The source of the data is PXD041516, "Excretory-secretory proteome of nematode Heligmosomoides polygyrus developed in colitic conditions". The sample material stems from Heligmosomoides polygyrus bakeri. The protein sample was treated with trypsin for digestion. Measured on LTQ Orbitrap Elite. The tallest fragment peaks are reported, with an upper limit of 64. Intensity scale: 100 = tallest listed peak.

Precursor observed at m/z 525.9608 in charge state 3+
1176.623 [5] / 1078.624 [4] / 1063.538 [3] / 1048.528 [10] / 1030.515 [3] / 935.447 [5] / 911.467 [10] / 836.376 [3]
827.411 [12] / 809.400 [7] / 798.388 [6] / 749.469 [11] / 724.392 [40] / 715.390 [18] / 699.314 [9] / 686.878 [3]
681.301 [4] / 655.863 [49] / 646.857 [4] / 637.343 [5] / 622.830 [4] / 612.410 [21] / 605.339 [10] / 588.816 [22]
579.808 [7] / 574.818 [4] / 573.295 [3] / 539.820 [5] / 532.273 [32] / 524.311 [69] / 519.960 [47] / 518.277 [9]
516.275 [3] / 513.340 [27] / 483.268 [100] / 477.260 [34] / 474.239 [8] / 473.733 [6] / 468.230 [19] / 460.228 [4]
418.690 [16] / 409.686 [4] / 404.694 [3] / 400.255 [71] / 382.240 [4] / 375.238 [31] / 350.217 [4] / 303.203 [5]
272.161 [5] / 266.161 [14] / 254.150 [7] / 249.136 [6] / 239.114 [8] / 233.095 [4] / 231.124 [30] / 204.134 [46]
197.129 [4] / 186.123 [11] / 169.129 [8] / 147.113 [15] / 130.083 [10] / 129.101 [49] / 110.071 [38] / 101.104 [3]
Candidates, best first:
#1 KHTMESLHVIPVGK [almost certain]
Monoisotopic mass: 1574.8603 Da
Error: +0.2 ppm
Share of listed intensity explained: 62%
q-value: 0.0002
Residues whose order the peaks leave open: E5-L7
Fragment assignments:
- 400.255: y4
- 129.101: y1-H2O
- 655.863: y12++
- 519.960: parent-H2O+++
- 204.134: y2
- 724.392: y13++
- 110.071: Imm-H
- 532.273: b9++
- 375.238: y7++
- 513.340: y5
- 588.816: b10++
- 612.410: y6
- 715.390: b13++
- 147.113: y1
- 266.161: b2
- 827.411: b7
- 749.469: y7
- 186.123: y2-H2O
- 605.339: y11++
- 239.114: internal-HT
- 809.400: b7-H2O
- 254.150: internal-PVG
- 579.808: b10-H2O++
- 473.733: b8-H2O++
- 249.136: b2-NH3
- 539.820: y10++
- 1176.623: b10
- 303.203: y3
- 637.343: b11++
- 1078.624: y10
- 197.129: internal-PV
- 646.857: y12-H2O++
- 233.095: internal-TM
- 686.878: b12++
- 1063.538: b9